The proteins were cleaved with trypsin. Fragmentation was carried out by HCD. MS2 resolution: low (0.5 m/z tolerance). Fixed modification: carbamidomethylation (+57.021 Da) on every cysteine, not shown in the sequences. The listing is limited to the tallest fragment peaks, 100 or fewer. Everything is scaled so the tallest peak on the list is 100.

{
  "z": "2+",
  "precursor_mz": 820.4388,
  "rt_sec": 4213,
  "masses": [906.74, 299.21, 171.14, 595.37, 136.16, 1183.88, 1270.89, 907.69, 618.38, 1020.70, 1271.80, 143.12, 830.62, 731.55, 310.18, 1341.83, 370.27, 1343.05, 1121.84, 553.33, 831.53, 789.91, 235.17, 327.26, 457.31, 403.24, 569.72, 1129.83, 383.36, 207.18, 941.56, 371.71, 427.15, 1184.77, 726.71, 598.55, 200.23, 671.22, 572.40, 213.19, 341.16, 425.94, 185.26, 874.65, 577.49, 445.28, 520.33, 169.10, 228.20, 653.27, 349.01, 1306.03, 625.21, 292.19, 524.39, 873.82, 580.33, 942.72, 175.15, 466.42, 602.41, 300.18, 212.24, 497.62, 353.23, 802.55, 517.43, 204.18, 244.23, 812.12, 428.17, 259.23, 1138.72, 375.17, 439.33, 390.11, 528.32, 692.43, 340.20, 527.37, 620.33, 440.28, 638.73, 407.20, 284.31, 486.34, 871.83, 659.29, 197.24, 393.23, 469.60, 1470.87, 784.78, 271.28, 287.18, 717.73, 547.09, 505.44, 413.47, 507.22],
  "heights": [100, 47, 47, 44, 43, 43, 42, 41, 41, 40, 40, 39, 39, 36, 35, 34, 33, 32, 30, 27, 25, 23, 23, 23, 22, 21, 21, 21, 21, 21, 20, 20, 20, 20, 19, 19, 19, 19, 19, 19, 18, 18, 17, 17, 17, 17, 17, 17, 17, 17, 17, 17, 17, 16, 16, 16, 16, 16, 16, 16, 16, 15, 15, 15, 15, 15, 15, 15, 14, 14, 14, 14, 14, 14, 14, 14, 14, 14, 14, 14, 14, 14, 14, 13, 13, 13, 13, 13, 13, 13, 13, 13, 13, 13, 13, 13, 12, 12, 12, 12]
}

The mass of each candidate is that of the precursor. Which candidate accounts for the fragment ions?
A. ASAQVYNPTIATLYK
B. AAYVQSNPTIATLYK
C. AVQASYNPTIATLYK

The answer is C. How many b and y ions does each candidate match? 10 for A, 10 for B and 16 for C.

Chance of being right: 0.99
What each peak is:
- y8+, 906.74
- b3+, 299.21
- b2+, 171.14
- y5+, 595.37
- imm Y, 136.16
- y10+, 1183.88
- y11+, 1270.89
- y8+ iso1, 907.69
- y9+, 1020.70
- y11+ iso1, 1271.80
- a2+, 143.12
- y2+, 310.18
- y12+, 1341.83
- b4+, 370.27
- b5+, 457.31
- y10+ iso1, 1184.77
- y5-H2O+, 577.49
- y2-H2O+, 292.19
- y4+, 524.39
- b6-H2O+, 602.41
- b4-NH3+, 353.23
- b5-H2O+, 439.33
- b6+, 620.33
- a3+, 271.28